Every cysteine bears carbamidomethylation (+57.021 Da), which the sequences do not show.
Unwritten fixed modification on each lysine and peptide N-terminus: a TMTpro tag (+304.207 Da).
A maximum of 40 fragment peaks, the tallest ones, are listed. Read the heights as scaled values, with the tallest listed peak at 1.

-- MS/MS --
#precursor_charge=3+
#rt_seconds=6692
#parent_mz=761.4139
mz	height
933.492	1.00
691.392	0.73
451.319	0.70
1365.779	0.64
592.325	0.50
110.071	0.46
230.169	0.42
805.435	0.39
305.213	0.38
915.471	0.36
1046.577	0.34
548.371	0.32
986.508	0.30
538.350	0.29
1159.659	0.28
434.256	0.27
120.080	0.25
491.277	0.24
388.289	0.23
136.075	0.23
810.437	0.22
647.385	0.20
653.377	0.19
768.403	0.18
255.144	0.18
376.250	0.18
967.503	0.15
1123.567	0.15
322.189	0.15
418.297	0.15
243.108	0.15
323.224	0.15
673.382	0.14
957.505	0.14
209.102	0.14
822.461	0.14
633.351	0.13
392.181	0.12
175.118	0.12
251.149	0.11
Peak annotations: y(1) +K (451.319) | y(2) +S (538.350) | y(3) +D (653.377) | y(4) +D (768.403) | y(5) +F (915.471) | y(6) +A (986.508) | y(7) +H (1123.567) | b(1) +A (376.250) | b(2) +D (491.277) | b(3) +T (592.325) | b(4) +V (691.392) | b(5) +N (805.435) | b(6) +Q (933.492) | b(7) +I (1046.577) | b(8) +L (1159.659) | b(4)-18 (673.382) | HA internal (209.102) | NQ internal (243.108) | LH internal (251.149) | LHA internal (322.189) | immonium H (110.071) | immonium F (120.080) | cleaved tag (305.213)
Call: ADTVNQILHAFDDSK
Confidence: 0.99
Modifications: only the fixed ones; Theoretical neutral mass: 2281.2200 Da; Order not shown by the fragments: none

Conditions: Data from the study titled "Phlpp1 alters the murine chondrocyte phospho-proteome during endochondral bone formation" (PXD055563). Organism: Mus musculus. Recorded for this sample: material: chondrocytes; extract: total protein (unenriched); fraction: 11. Proteolytic enzyme: trypsin. What were the spectra measured on? Orbitrap Fusion Lumos.